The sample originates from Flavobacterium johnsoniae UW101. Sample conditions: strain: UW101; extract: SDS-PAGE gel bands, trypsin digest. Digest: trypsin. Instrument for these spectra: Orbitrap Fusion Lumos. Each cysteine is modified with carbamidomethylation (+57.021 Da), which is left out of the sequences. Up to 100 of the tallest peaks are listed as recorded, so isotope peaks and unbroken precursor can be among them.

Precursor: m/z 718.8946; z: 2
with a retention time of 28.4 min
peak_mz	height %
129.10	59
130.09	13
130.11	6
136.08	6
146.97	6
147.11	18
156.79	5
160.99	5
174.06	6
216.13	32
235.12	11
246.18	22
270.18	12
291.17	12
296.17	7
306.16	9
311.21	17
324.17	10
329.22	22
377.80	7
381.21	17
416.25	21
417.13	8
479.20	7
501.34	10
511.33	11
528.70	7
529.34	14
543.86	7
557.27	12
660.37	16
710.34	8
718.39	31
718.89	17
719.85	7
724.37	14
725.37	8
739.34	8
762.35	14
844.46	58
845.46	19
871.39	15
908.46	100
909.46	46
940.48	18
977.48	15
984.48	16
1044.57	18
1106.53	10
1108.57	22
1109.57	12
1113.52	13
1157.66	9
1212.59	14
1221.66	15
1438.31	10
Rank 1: SKISIPSPM[Oxidation]YAVK (0.99)
Elemental formula: C65H109N15O19S; Monoisotopic mass: 1435.7745 Da; Share of listed intensity explained: 67%; Bond coverage: 7 of 12; Organism: Flavobacterium johnsoniae; Residues whose order the peaks leave open: S1-K2, P6-S7, P8-A11
Matched peaks: 147.11 y1, 246.18 y2, 724.37 y6, 908.46 y8, 1108.57 y10, 1221.66 y11, 216.13 b2, 329.22 b3, 416.25 b4, 529.34 b5, 129.10 y1-H2O, 130.09 y1-NH3, 660.37 y6-CH4SO, 844.46 y8-CH4SO, 1044.57 y10-CH4SO, 1157.66 y11-CH4SO, 311.21 b3-H2O, 511.33 b5-H2O, 940.48 b9-NH3, 501.34 a5, 718.89 parent^2, 479.20 int PM[Oxidation]YA, 136.08 Y immonium, 130.11 y1-H2O+i, 725.37 y6+i, 845.46 y8-CH4SO+i, 909.46 y8+i, 1109.57 y10+i